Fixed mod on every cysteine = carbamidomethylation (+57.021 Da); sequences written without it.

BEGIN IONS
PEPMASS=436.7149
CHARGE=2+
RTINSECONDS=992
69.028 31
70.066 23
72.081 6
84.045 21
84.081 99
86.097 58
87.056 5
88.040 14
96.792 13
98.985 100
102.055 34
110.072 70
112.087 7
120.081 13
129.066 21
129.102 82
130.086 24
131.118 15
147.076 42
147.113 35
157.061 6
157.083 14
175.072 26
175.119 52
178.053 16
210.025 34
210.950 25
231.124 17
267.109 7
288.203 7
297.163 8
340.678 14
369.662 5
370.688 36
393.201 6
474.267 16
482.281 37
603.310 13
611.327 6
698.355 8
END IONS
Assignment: SSSEGHLR
Estimated confidence: almost certain, 99%
PTMs: none; Chemical formula: C34H57N13O14; Theoretical neutral mass: 871.4148 Da; Precursor error: +0.5 ppm; Intensity explained: 38%; Order not shown by the fragments: G5-H6
Assignments: H immonium (110.07) | L/I immonium (86.10) | y1 (175.12) | a2 (147.08) | y4 (482.28) | E immonium (102.06) | b2 (175.07) | E-H2O immonium (84.05) | y6-H2O++ (340.68) | y6 (698.36) | y5-H2O++ (297.16) | R-NH3 immonium (112.09) | y2 (288.20) | b2-H2O (157.06) | y7++ (393.20) | y5 (611.33)

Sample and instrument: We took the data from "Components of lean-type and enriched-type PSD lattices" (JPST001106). The study purifies postsynaptic density lattices from rat forebrain synaptic plasma membranes using different octylglucoside detergent concentrations, giving enriched-type and lean-type preparations. Shotgun proteomics of detergent-soluble and insoluble fractions identifies a minimum essential cytoskeleton, tubulin-based, and associated non-essential proteins. Sample details: organism: Rattus norvegicus. Enzyme used for proteolysis: trypsin. Data were collected with HCD fragmentation on Q Exactive.